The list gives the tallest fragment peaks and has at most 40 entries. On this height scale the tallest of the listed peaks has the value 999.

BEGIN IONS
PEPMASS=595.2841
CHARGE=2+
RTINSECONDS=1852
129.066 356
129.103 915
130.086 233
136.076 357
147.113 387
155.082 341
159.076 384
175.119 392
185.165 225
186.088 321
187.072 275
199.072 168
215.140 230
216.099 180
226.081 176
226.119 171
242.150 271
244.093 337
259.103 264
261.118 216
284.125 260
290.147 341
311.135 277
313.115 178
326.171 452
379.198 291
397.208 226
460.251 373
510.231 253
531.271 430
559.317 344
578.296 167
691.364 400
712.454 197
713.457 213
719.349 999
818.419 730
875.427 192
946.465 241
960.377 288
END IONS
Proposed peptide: N[+0.9840]AGQVC[+57.0215]VSPTR
Posterior probability: 0.98
Chemical formula: C47H80N16O18S
Precursor error: -1.7 ppm
Share of listed intensity explained: 32%
Protein match: Succinate-semialdehyde dehydrogenase (gabD, Q1LG97)
Organism: Cupriavidus metallidurans
Precursor neutral mass: 1188.554 Da
Peaks accounted for:
159.076	a2
175.119	y1
187.072	b2
216.099	a3
226.081	b3-H2O
244.093	b3
460.251	y4
559.317	y5
719.349	y6
818.419	y7

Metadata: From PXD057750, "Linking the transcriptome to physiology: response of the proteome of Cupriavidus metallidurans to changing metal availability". The sample was obtained from Cupriavidus metallidurans CH34. Cupriavidus metallidurans CH34 and its plasmid-free derivative AE104 were challenged with a toxic metal mix or starved of metals with EDTA and compared with untreated controls. Label-free bottom-up proteomics measured the proteome changes after 3 hours (1.5 cell duplications), in soluble and membrane fractions. The sample: medium: Tris-buffered mineral salt medium with sodium gluconate. Proteolysis was carried out with trypsin. The peptide ions were fragmented by HCD; the mass spectrometer was Orbitrap Exploris 480.